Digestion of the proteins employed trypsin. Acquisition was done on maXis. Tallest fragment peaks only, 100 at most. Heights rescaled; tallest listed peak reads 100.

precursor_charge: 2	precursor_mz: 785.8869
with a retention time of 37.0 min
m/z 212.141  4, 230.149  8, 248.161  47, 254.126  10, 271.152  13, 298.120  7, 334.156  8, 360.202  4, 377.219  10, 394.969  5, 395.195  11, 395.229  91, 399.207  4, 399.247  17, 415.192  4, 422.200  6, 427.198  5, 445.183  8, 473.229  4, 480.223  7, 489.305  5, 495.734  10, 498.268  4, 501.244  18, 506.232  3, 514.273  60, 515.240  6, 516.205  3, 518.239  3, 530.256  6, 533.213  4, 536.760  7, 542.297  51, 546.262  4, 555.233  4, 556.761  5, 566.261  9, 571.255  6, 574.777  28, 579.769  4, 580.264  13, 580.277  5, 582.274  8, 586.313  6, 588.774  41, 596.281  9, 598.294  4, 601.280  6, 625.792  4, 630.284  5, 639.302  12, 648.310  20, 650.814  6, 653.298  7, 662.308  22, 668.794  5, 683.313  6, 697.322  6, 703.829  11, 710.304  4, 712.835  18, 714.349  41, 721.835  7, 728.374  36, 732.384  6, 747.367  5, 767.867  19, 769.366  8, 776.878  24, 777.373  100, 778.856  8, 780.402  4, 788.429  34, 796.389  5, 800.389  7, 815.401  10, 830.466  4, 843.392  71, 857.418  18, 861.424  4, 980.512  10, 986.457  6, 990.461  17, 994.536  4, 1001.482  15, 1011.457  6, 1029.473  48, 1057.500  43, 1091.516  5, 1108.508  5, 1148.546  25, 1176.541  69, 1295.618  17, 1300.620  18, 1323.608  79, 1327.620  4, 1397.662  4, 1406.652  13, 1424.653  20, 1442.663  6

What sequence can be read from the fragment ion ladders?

With m/z 785.8869 and charge 2+, the precursor has a neutral mass of 1569.759 Da.

Reading from the C-terminal end, the y series starts at water plus a proton (19.018):
y2 248.161: +229.143 = a gap that fits K + T (order open)
y3 395.229: +147.068 = F
y4 542.297: +147.068 = F
y5 728.374: +186.077 = W
y6 857.418: +129.044 = E
y7 986.457: +129.039 = E
y8 1057.500: +71.043 = A
y10 1300.620: +243.120 = a gap that fits D + K, or G + W, or R + S (order open)
Taking the last y ion from MH+ leaves 270.15 = a gap that fits N + R (order open)

Start at 1.007 (a proton) and follow the b series from the N-terminus:
b2 271.152: +270.145 = a gap that fits N + R (order open)
b3 399.247: +128.095 = K
b4 514.273: +115.026 = D
b6 714.349: +200.076 = a gap that fits A + E, or C + P (order open)
b7 843.392: +129.043 = E
b8 1029.473: +186.081 = W
b9 1176.541: +147.068 = F
b10 1323.608: +147.067 = F
b11 1424.653: +101.045 = T
Step from the final b ion to the whole peptide (MH+ - H2O): 128.10 = K

The steps fix (270.145 Da)KDAEEWFFTK, where a mass stands for residues that they leave open.

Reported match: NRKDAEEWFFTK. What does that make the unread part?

The gap of 270.145 is NR, calculated 270.144.
Its calculated mass is 1569.758 Da, and the precursor gives 1569.759.

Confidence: 0.99
Assignments: 248.161 is y2; 395.229 is y3; 542.297 is y4; 728.374 is y5; 857.418 is y6; 986.457 is y7; 1057.500 is y8; 1300.620 is y10; 650.814 is y10 2+; 271.152 is b2; 399.247 is b3; 514.273 is b4; 714.349 is b6; 843.392 is b7; 422.200 is b7 2+; 1029.473 is b8; 515.240 is b8 2+; 1176.541 is b9; 588.774 is b9 2+; 1323.608 is b10; 662.308 is b10 2+; 1424.653 is b11; 712.835 is b11 2+; 230.149 is y2-H2O; 377.219 is y3-H2O; 254.126 is b2-NH3; 697.322 is b6-NH3; 1011.457 is b8-H2O; 506.232 is b8-H2O 2+; 579.769 is b9-H2O 2+; 580.264 is b9-NH3 2+; 653.298 is b10-H2O 2+; 1406.652 is b11-H2O; 703.829 is b11-H2O 2+; 815.401 is a7; 1001.482 is a8; 1148.546 is a9; 1295.618 is a10; 776.878 is parent-H2O 2+; 777.373 is parent-NH3 2+; 334.156 is internal WF; 516.205 is internal AEEW; 582.274 is internal WFFT; 580.277 is b9-H2O 2+ iso1